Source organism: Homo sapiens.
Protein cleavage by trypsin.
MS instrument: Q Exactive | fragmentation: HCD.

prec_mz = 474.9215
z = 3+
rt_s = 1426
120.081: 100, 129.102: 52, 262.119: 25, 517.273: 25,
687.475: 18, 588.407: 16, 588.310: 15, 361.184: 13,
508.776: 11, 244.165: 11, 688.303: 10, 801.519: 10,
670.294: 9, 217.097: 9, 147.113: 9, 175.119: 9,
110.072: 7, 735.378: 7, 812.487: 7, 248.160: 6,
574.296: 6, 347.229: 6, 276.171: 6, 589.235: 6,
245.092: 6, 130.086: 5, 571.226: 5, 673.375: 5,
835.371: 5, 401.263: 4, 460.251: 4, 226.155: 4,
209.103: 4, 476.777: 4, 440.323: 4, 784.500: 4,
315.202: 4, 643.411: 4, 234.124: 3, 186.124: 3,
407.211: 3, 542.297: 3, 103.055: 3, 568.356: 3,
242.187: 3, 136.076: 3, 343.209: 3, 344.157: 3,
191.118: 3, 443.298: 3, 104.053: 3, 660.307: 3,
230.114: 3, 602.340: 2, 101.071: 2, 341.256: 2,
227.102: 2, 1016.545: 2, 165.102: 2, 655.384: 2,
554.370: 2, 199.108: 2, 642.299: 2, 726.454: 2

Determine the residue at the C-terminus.
K, lysine.

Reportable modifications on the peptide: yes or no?
Yes. Reportable: oxidation on M6.

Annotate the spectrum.
imm(M) = 104.053 | imm(F) = 120.081 | y1-H2O = 129.102 | y1-NH3 = 130.086 | y1 = 147.113 | y2-H2O = 226.155 | y2 = 244.165 | b2 = 276.171 | y3 = 315.202 | b3 = 407.211 | y4 = 443.298 | y8 2+ = 460.251 | y9-CH4SO 2+ = 476.777 | y9 2+ = 508.776 | y10-CH4SO 2+ = 542.297 | y10 2+ = 574.296 | y6 = 643.411 | y7-CH4SO = 726.454 | y9 = 1016.545

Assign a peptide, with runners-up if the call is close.
FKMPEM[Oxidation]SIKAPK
Match confidence: 0.99

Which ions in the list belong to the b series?
b2 and b3.